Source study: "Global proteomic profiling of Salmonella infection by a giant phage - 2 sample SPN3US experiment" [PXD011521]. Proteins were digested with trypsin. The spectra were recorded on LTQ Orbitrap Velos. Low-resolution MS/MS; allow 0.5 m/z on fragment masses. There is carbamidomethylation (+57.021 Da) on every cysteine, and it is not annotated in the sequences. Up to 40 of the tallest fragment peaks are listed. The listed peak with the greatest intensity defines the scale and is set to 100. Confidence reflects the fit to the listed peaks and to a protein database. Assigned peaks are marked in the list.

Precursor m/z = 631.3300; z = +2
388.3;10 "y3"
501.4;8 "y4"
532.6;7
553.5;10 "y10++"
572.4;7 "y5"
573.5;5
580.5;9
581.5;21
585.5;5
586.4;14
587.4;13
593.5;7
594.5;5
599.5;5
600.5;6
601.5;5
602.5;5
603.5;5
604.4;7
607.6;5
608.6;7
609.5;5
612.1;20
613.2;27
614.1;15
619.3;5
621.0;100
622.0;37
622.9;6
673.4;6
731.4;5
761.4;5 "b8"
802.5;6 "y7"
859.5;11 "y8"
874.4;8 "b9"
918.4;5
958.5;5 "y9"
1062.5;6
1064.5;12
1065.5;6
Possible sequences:
  GVM[Oxidation]VGQ[Deamidated]TAIVNR: secure
Chemical formula: C52H92N16O18S | Monoisotopic mass: 1260.6496 Da | Precursor mass error: -3.3 ppm | Matched intensity: 16% | Cleavages seen: 7 of 11 | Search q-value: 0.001 | Residues whose order the peaks leave open: G1-V2, Q6-T7, V10-R12